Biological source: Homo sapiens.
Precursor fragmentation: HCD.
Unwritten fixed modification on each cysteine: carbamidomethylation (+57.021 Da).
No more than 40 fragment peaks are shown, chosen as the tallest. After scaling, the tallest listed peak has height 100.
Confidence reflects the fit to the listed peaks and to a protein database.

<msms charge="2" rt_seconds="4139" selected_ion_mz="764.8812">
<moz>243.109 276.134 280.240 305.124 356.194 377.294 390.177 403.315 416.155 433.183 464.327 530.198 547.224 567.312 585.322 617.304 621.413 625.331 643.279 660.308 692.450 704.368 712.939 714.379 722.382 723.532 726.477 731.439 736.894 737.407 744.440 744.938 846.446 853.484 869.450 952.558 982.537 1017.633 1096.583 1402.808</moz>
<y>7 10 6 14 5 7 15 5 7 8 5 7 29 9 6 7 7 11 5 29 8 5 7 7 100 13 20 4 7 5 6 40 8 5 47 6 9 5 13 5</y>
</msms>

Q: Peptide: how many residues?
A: A total of 13 residues.

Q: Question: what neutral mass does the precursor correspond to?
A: Neutral mass: 1527.748 Da; formula: (m/z − 1.00728) × 2.

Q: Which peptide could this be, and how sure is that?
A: [Carbamyl]-NFQNIFPPSATLH
Confidence: firm

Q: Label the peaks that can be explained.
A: 243.109 (internal QN); 276.134 (internal FQ); 305.124 (b2); 356.194 (internal QNI); 390.177 (internal FQN); 416.155 (b3-NH3); 433.183 (b3); 530.198 (b4-NH3); 547.224 (b4); 567.312 (internal PPSATL); 625.331 (y6); 643.279 (b5-NH3); 660.308 (b5); 704.368 (y7-H2O); 722.382 (y7); 869.450 (y8); 982.537 (y9); 1096.583 (y10)